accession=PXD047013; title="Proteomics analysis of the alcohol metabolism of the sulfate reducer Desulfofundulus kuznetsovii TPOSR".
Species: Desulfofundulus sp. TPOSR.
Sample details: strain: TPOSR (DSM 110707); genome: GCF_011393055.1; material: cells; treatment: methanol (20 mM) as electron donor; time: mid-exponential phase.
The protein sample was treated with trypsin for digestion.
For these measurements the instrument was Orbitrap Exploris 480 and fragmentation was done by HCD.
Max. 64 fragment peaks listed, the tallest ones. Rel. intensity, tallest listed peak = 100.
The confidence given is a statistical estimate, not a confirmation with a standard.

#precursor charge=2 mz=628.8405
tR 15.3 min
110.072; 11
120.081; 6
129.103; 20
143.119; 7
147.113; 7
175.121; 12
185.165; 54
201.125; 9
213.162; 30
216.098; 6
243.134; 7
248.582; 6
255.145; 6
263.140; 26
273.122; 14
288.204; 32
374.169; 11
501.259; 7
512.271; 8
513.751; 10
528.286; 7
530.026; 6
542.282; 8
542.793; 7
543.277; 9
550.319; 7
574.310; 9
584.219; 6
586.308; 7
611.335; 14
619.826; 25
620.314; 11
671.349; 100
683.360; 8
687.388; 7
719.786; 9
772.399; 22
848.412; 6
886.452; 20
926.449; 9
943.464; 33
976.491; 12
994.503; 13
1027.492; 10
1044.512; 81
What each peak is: 175.121 y1, 288.204 y2, 671.349 y6, 772.399 y7, 886.452 y8, 943.464 y9, 1044.512 y10, 213.162 b2, 926.449 y9-NH3, 1027.492 y10-NH3, 513.751 y10-H2O²⁺, 185.165 a2, 619.826 precursor-H2O²⁺, 620.314 precursor-NH3²⁺, 201.125 int(VT), 216.098 int(NT), 273.122 int(TGN), 374.169 int(TGNT)
Match: LVTGNTPGNDLR (confident, 99%)
Chemical formula: C52H89N17O19
Monoisotopic mass: 1255.6521 Da
Precursor error: +11.4 ppm
Explained intensity: 66%
Bond coverage: 7 of 11
Neutral mass: 1255.666 Da
Cleavage: one end was not made by the enzyme
Residues the ladder does not order: L1-V2, P7-D10